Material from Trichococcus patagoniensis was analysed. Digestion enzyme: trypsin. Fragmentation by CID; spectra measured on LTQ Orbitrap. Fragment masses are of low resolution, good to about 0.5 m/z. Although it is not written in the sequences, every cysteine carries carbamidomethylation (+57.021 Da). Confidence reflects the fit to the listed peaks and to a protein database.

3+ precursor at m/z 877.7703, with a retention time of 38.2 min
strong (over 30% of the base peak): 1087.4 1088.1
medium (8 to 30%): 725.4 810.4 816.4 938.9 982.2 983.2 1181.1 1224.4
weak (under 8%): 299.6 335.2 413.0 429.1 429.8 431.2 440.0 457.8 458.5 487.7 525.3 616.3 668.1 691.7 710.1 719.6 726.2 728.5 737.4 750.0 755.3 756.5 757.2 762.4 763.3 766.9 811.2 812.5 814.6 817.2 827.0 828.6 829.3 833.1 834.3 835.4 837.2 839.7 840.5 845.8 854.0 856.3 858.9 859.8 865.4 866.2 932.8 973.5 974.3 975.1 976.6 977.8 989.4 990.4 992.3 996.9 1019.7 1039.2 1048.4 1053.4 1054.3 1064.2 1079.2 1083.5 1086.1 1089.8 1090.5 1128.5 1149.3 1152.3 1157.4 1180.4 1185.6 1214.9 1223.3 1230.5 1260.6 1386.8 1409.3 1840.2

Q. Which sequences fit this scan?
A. IASGEPLSFTQDEVAITGHTIECR [99%]

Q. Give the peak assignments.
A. 725.4 is y_19+++, 810.4 is y_22-H2O+++, 816.4 is y_22+++, 865.4 is y_15++, 938.9 is y_16++, 973.5 is y_8, 974.3 is y_8 isotope, 982.2 is y_17++, 1039.2 is y_18++, 1087.4 is y_19++, 1149.3 is b_22++, 1152.3 is y_20++, 1180.4 is y_21++, 1224.4 is y_22++

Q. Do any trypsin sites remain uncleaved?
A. Missed sites: 0.

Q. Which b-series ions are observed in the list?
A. b22.

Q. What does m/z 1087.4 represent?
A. It is y_19++ at m/z 1087.4: the last 19 residues (PLSFTQDEVAITGHTIECR), charge 2+.